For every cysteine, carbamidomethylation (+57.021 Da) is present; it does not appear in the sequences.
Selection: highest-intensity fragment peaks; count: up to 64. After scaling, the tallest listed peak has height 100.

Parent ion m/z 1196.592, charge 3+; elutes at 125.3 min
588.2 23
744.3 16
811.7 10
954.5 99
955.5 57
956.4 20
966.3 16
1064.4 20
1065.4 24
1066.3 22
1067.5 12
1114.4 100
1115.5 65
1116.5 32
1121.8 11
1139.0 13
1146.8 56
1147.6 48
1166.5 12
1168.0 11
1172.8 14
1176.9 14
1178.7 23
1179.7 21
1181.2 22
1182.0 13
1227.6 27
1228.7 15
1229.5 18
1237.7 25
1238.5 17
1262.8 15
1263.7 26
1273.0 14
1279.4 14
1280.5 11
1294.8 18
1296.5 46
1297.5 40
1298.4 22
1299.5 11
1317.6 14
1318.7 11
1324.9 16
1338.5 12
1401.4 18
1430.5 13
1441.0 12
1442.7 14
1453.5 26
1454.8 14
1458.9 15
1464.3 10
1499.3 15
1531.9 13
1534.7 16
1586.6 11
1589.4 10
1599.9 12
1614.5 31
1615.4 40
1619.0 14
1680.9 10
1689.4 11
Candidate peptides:
  YLCDMPANVMTPAGLAQEALDVLCPLGVQVSVR (high, 90%)
Modifications: only the fixed ones
Calculated mass: 3586.7656 Da
Bonds covered: 9 of 32
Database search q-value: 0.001
Residues whose order the peaks leave open: Y1-M5, P6-V9, M10-T11, P12-V22, P25-L26, G27-V28, Q29-V30, S31-R33
Assignments:
y5: 588.2
y7 +GV: 744.3
y9 +PL: 954.5
y10 +C: 1114.4
y11 +L: 1227.6
y22++: 1146.8
y24++ +MT: 1262.8
y28++: 1453.5
b9: 1064.4
b11 +MT: 1296.5
b22++: 1181.2
b23++ +L: 1237.7
b24++ +C: 1317.6
b30++: 1614.5
b11-NH3: 1279.4
y9 isotope: 955.5
y10 isotope: 1115.5
y11 isotope: 1228.7
b11-NH3 isotope: 1280.5
b11 isotope: 1297.5

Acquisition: Species sampled: Pieris rapae rapae. Sample conditions: health: wild-caught adult male. Enzyme: trypsin. Setup: Orbitrap Fusion Lumos, CID. MS2 resolution: low (0.5 m/z tolerance).